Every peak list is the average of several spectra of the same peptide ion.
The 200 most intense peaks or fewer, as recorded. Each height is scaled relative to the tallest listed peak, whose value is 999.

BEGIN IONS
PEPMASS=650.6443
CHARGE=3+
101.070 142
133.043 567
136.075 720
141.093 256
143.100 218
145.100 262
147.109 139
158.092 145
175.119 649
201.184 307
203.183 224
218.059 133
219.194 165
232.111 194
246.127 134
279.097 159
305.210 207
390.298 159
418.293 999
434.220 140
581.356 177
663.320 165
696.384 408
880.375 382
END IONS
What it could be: {"(itraq8)-IYDTC(cam)IGC(cam)TQC(cam)VR": "secure"}
Chemical formula: C73[13C]7H132N23[15N]O26S3 | Monoisotopic mass: 1948.9112 Da | Explained intensity: 73% | Backbone bonds with an ion: 7 of 12 | Protein: Photosystem I iron-sulfur center (psaC, P62090) | Protein positions: 7-19
Labelled peaks: immonium Q = 101.070, immonium C(cam) = 133.043, immonium Y = 136.075, y(1)-17 = 158.092, y(1) = 175.119, GC(cam) internal = 218.059, YD internal = 279.097, cleaved tag = 305.210, a(1) = 390.298, b(1) = 418.293, y(3) = 434.220, b(2) = 581.356, y(5) = 663.320, b(3) = 696.384, y(7) = 880.375

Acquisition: The sample analysed here came from Arabidopsis thaliana. How were the ions fragmented? By HCD.